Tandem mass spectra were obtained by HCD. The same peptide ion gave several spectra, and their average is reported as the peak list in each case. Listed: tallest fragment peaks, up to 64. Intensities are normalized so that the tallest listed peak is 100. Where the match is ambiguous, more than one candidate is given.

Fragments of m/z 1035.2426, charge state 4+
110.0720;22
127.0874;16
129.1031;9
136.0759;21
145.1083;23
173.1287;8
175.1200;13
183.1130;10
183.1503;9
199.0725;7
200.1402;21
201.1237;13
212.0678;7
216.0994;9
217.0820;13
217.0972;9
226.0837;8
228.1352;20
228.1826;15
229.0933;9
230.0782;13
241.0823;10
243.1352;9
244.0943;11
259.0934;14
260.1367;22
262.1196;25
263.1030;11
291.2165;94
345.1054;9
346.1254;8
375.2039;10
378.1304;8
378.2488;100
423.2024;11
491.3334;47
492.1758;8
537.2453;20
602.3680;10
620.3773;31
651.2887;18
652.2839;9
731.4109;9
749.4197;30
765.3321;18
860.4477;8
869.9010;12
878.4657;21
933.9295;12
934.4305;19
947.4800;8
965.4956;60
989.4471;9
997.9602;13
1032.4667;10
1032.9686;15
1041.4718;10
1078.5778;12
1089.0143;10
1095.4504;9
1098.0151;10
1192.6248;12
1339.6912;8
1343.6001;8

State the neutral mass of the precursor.
By the relation M = (m/z − 1.00728) × 4, M is 4136.941 Da.

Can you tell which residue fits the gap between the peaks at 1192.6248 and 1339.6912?
The match is phenylalanine (F): gap 147.0664, residue mass 147.0684.

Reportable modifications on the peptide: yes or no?
Yes, it bears an iTRAQ 4-plex tag on the N-terminus, an iTRAQ 4-plex tag on K12 and an iTRAQ 4-plex tag on K31.

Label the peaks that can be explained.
{"291.2165": "y1", "378.2488": "y2", "491.3334": "y3", "620.3773": "y4", "749.4197": "y5", "878.4657": "y6", "965.4956": "y7", "1078.5778": "y8", "1192.6248": "y9", "1339.6912": "y10", "260.1367": "b1", "423.2024": "b2", "537.2453": "b3", "651.2887": "b4", "765.3321": "b5", "1095.4504": "b8", "869.9010": "b12++", "933.9295": "b13++", "997.9602": "b14++", "1041.4718": "b15++", "1098.0151": "b16++", "1343.6001": "b20++", "602.3680": "y4-H2O", "731.4109": "y5-H2O", "860.4477": "y6-H2O", "947.4800": "y7-H2O", "989.4471": "b14-NH3++", "1032.4667": "b15-H2O++", "1032.9686": "b15-NH3++", "1089.0143": "b16-H2O++", "173.1287": "internal SL-CO", "183.1130": "internal SL-H2O", "199.0725": "internal SE-H2O", "200.1402": "internal NI-CO", "201.1237": "internal SL", "216.0994": "internal NT", "217.0820": "internal SE", "228.1352": "internal NI", "229.0933": "internal NN", "230.0782": "internal ND", "241.0823": "internal EE-H2O", "243.1352": "internal EL", "259.0934": "internal EE", "262.1196": "internal FN", "263.1030": "internal FD", "345.1054": "internal DDN", "346.1254": "internal SEE", "375.2039": "internal NIF", "378.1304": "internal FDD", "492.1758": "internal FDDN", "136.0759": "immonium Y", "145.1083": "cleaved tag", "652.2839": "b4 M+1", "934.4305": "b13++ M+1"}

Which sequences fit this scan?
- [+144.1021]-DYNNNTNDEQNK[+144.1021]QQSLFDDNIFNLSEEELSK[+144.1021] (firm, 99%)

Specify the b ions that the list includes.
b1, b2, b3, b4, b5, b8, b12, b13, b14, b15, b16 and b20.

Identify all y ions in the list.
y1, y2, y3, y4, y5, y6, y7, y8, y9 and y10.

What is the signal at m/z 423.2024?
Identity of m/z 423.2024: b2 - the first 2 residues (DY), charge 1+.